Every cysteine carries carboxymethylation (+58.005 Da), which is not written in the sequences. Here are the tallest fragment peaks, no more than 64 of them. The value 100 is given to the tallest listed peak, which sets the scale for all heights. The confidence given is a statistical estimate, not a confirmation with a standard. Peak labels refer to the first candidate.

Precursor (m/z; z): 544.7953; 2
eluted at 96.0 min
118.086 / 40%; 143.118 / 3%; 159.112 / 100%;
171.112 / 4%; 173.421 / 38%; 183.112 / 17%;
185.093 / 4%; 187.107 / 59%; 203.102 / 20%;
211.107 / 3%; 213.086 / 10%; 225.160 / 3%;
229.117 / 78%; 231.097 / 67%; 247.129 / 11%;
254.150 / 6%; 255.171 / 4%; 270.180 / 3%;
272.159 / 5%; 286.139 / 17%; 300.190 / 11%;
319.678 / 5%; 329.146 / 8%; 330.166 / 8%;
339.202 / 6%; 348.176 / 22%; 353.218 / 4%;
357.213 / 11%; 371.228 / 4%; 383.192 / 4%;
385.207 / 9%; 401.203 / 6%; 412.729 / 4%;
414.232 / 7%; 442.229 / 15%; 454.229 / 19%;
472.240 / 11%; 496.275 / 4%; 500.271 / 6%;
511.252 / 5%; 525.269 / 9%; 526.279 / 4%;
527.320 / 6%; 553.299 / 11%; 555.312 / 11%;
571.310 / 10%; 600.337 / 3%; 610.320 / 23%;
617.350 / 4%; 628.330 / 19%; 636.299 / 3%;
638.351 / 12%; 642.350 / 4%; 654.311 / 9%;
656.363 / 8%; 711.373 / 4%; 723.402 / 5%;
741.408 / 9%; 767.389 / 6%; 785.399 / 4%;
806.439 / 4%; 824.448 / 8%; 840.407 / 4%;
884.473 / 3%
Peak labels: 118.086 y1, 247.129 y2, 348.176 y3, 617.350 y6, 187.107 b2, 300.190 b3, 357.213 b4, 472.240 b5, 571.310 b6, 628.330 b7, 741.408 b8, 229.117 y2-H2O, 330.166 y3-H2O, 500.271 y5-H2O, 884.473 y9-H2O, 339.202 b4-H2O, 454.229 b5-H2O, 553.299 b6-H2O, 610.320 b7-H2O, 723.402 b8-H2O, 824.448 b9-H2O, 159.112 a2, 600.337 a7, 143.118 int. LG-CO, 171.112 int. LG, 203.102 int. TE-CO, 213.086 int. TE-H2O, 231.097 int. TE, 254.150 int. GIT-H2O, 270.180 int. VLG, 272.159 int. GIT, 286.139 int. LGD, 329.146 int. GDVG, 371.228 int. VGIT, 385.207 int. VLGD, 401.203 int. GITE
Likeliest peptide: SVLGDVGITEV
Conf.: 99%
Elemental formula: C47H81N11O18; Theoretical neutral mass: 1087.5761 Da; Bonds covered: 9 of 10; From protein: Alpha-1-antiproteinase (SERPINA1, P34955); Protein positions: 323-333; Protein's organism: Bos taurus; Measured neutral mass: 1087.576 Da

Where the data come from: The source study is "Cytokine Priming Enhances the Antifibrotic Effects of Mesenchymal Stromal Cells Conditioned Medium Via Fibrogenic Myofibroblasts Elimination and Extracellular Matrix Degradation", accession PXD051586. The sample material stems from Homo sapiens. Sample details: strain: adipose-derived mesenchymal stromal cells; material: conditioned medium; treatment: none (resting); extract: proteins retained on 3 kDa filter. Digestion: trypsin. For these measurements the instrument was Orbitrap Fusion.